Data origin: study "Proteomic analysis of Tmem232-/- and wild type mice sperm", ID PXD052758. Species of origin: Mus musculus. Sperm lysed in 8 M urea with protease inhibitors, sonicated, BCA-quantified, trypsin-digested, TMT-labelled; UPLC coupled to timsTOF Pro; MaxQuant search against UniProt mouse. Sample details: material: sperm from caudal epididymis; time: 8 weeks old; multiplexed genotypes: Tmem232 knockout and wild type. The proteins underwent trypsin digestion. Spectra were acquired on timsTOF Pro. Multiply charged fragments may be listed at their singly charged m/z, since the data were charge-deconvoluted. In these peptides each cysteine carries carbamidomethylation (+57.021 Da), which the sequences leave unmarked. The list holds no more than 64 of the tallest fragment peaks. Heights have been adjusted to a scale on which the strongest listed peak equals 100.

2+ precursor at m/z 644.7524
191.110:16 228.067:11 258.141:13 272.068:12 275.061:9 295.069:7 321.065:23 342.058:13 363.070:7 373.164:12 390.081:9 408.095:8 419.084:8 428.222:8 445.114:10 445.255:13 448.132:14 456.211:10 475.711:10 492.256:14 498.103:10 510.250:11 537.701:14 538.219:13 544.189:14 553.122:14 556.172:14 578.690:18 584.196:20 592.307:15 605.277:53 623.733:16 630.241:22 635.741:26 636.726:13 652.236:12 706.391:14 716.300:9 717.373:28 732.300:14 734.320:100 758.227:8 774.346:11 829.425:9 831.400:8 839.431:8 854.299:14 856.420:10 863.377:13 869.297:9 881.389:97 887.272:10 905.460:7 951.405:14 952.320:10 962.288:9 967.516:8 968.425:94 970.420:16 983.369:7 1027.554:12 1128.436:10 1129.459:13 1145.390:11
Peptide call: CCSFECQAAR, strong, 90%
Mods: only the fixed ones
Chemical formula: C49H77N17O18S3
Calculated monoisotopic mass: 1287.4795 Da
Error: +8.4 ppm
Explained intensity: 45%
Bond coverage: 6 of 9
Organism: Mus musculus
Cleavage: one end was not made by the enzyme
Assignments:
- 321.065: b2
- 390.081: b3-H2O
- 408.095: b3
- 428.222: y4-NH3
- 445.255: y4
- 475.711: y8-H2O^2
- 605.277: y5
- 635.741: p-H2O^2
- 716.300: y6-H2O
- 734.320: y6
- 863.377: y7-H2O
- 881.389: y7
- 951.405: y8-NH3
- 968.425: y8
- 1128.436: y9